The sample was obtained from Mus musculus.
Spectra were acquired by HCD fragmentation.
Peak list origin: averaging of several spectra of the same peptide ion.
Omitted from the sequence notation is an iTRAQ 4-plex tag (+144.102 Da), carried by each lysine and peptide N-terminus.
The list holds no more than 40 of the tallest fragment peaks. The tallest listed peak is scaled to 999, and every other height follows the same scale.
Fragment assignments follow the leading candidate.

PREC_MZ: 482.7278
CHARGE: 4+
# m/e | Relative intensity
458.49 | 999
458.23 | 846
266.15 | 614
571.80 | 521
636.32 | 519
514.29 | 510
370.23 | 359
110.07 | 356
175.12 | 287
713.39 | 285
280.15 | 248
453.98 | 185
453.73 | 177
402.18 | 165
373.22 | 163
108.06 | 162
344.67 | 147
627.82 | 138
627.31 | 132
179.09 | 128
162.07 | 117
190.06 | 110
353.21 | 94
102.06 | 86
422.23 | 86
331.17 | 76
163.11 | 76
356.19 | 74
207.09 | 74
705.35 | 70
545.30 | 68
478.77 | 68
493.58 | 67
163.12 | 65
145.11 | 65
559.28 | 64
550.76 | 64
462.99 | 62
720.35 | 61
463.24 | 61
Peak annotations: 175.12 (y1); 373.22 (y3); 545.30 (y5); 713.39 (y7); 478.77 (y9²⁺); 514.29 (y10²⁺); 571.80 (y11²⁺); 636.32 (y12²⁺); 353.21 (b2); 356.19 (y3-NH3); 627.31 (y12-H2O²⁺); 422.23 (b3-H3PO4); 559.28 (b4-H3PO4); 280.15 (b4-H3PO4²⁺); 344.67 (b5-H3PO4²⁺); 402.18 (b6-H3PO4²⁺); 458.23 (precursor-H3PO4⁴⁺); 102.06 (Imm-E); 110.07 (Imm-H); 145.11 (cleaved tag); 458.49 (precursor-H3PO4⁴⁺ isotope); 627.82 (y12-H2O²⁺ isotope)
Plausible peptides:
1. AHS(+79.97)HEDASRPAATPTR [secure]
Modified residues: phosphorylation on S3
Molecular formula: C73[13C]3H123N27[15N]O29P
Theoretical neutral mass: 1926.8819 Da
Explained intensity: 70%
Bonds covered: 9 of 15
Source protein: Signal-induced proliferation-associated protein 1 (Sipa1, P46062)
Protein positions: 70-85
Protein's organism: Mus musculus